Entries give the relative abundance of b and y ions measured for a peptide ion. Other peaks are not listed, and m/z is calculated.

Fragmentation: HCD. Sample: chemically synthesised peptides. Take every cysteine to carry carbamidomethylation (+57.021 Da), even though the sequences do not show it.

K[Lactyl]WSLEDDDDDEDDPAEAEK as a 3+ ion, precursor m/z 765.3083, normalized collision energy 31
147.113 860 y1+
276.155 106 y2+
322.666 408 y6++
347.193 267 y3+
416.198 8 b6++
476.235 120 y4+
502.214 7 y9++
547.272 49 y5+
644.325 999 y6+
646.252 19 b10++
759.352 164 y7+
768.286 27 b12++
874.379 316 y8+
1003.421 123 y9+
1118.448 85 y10+
1291.496 8 b10+

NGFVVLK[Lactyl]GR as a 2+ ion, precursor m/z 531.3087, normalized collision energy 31
172.072 484 b2+
175.119 315 y1+
232.140 170 y2+
319.140 898 b3+
322.708 82 y5++
418.208 151 b4+
432.257 246 y3+
444.253 9 b8++
517.277 4 b5+
545.341 713 y4+
644.409 999 y5+
743.477 978 y6+
890.546 175 y7+
947.567 63 y8+

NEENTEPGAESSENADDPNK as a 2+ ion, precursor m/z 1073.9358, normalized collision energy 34
244.093 971 b2+
358.208 769 y3+
373.135 987 b3+
487.178 235 b4+
588.226 199 b5+
773.342 201 y7+
1076.449 395 y10+
1430.603 999 y14+

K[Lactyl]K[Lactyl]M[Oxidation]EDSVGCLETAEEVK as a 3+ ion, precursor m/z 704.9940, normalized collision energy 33
147.113 524 y1+
201.123 148 b2++
246.181 624 y2+
339.162 62 b4++
375.224 98 y3+
401.239 369 b2+
440.192 304 b6++
504.266 275 y4+
548.275 218 b3+
575.304 320 y5+
676.351 742 y6+
677.317 149 b4+
792.344 338 b5+
805.394 999 y7+
879.376 483 b6+
918.478 730 y8+
978.445 124 b7+
1035.466 110 b8+
1135.530 311 y10+

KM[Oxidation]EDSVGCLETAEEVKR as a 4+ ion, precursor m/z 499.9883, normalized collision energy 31
175.119 999 y1+
201.645 29 y3++
276.138 32 b2+
278.156 44 y7+++
304.123 5 b5++
330.687 7 y5++
353.657 3 b6++
358.865 31 y9+++
366.206 99 y6++
382.168 27 b7++
402.282 53 y3+
416.730 186 y7++
481.251 459 y8++
520.207 31 b4+
531.325 49 y4+
537.793 141 y9++
607.239 355 b5+
633.771 8 b11++
646.319 111 y11++
660.367 129 y5+
706.308 124 b6+
731.405 118 y6+
763.329 71 b7+
832.452 186 y7+
847.866 12 b15++
934.922 26 y16++
961.495 152 y8+
1074.579 61 y9+

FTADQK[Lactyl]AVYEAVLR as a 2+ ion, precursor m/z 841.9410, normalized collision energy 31
175.119 823 y1+
249.123 189 b2+
288.203 179 y2+
320.160 67 b3+
387.271 108 y3+
425.245 122 y7++
458.309 140 y4+
460.764 28 y8++
587.351 269 y5+
648.809 143 b11++
682.364 70 y11++
750.414 564 y6+
849.483 261 y7+
920.520 999 y8+
933.468 45 b8+
1096.531 36 b9+
1120.636 251 y9+
1248.695 156 y10+
1363.722 104 y11+
1434.759 16 y12+

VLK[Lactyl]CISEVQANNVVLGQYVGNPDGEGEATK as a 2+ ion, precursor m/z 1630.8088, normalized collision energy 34
319.198 148 y3+
413.276 341 b3+
505.262 239 y5+
691.326 571 y7+
903.405 999 y9+
1017.448 200 y10+
1074.470 532 y11+
1173.538 248 y12+
1336.602 224 y13+
1521.682 240 y15+

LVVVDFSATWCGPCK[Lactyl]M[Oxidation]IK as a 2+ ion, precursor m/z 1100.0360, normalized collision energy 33
147.113 86 y1+
213.160 999 b2+
260.197 71 y2+
312.228 547 b3+
407.232 172 y3+
411.297 69 b4+
526.324 68 b5+
607.348 83 y4+
760.424 70 b7+
921.453 176 y7+
1939.875 82 b16+

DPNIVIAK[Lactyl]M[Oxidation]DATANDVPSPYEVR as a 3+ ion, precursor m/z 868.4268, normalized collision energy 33
175.119 73 y1+
213.087 38 b2+
274.187 62 y2+
327.130 133 b3+
332.177 34 y5++
403.230 19 y3+
424.219 51 y7++
440.214 166 b4+
462.263 35 b8++
539.282 148 b5+
566.293 17 y4+
652.366 102 b6+
663.346 128 y5+
723.404 79 b7+
750.378 62 y6+
847.431 999 y7+
923.520 83 b8+
946.499 117 y8+
1061.526 51 y9+
1175.569 110 y10+
1246.606 47 y11+
1347.654 28 y12+
1533.718 11 y14+

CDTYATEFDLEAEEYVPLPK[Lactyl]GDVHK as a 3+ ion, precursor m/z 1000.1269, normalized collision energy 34
147.113 77 y1+
284.172 67 y2+
383.240 95 y3+
426.732 144 y7++
498.267 27 y4+
555.289 98 y5+
755.405 31 y6+
852.457 682 y7+
965.541 78 y8+
1062.594 999 y9+
1161.663 137 y10+
1324.726 78 y11+
1453.769 41 y12+

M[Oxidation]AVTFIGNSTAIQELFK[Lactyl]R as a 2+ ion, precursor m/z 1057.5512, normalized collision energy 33
175.119 165 y1+
219.080 344 b2+
318.148 421 b3+
375.235 75 y2+
419.196 89 b4+
522.303 67 y3+
566.264 76 b5+
635.388 103 y4+
679.348 33 b6+
689.870 23 y11++
764.430 76 y5+
892.489 182 y6+
1005.573 174 y7+
1076.610 125 y8+
1177.658 164 y9+
1264.690 216 y10+
1378.733 191 y11+
1435.754 999 y12+
1548.838 370 y13+
1695.906 195 y14+
1796.954 242 y15+

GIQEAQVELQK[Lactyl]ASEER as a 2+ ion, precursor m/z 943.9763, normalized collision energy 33
171.113 213 b2+
175.119 367 y1+
299.171 310 b3+
304.162 278 y2+
428.214 191 b4+
433.204 84 y3+
499.251 120 b5+
520.236 275 y4+
591.273 351 y5+
627.310 65 b6+
726.378 40 b7+
791.389 371 y6+
792.399 153 b14++
855.421 33 b8+
919.448 384 y7+
1032.532 477 y8+
1161.575 999 y9+
1260.643 698 y10+
1296.679 37 b11+
1388.702 413 y11+
1459.739 375 y12+
1588.781 201 y13+